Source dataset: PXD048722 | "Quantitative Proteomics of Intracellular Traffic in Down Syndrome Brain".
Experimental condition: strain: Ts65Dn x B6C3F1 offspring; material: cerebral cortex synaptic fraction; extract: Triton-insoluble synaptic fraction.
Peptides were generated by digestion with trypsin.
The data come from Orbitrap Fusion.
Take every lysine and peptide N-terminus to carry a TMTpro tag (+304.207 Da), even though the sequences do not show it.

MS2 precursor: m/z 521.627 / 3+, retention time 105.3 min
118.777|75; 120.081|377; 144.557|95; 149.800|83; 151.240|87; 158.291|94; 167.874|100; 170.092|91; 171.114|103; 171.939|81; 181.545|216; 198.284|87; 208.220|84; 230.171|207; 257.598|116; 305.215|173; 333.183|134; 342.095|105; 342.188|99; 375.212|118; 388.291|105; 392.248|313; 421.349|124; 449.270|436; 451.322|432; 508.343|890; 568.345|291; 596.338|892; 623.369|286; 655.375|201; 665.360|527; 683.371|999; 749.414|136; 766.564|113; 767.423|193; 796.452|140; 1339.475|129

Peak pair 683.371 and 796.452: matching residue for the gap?
With a residue mass of 113.084, leucine or isoleucine (L/I) matches the gap of 113.081.

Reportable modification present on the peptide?
None.

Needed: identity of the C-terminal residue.
Lysine (K).

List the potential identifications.
- SGFSLGSDGK (0.99)

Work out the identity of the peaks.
{"683.371": "b4", "596.338": "b3", "508.343": "y2", "665.360": "b4-H2O", "449.270": "b2", "451.322": "y1", "120.081": "immonium F", "392.248": "b1", "568.345": "a3", "623.369": "y3", "655.375": "a4", "767.423": "y5", "305.215": "tag ion", "796.452": "b5", "749.414": "y5-H2O", "375.212": "y5-H2O 2+", "171.114": "int LG"}

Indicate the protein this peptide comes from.
Prolow-density lipoprotein receptor-related protein 1 (Lrp1, Q91ZX7), residues 509 to 518.

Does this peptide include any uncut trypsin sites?
None.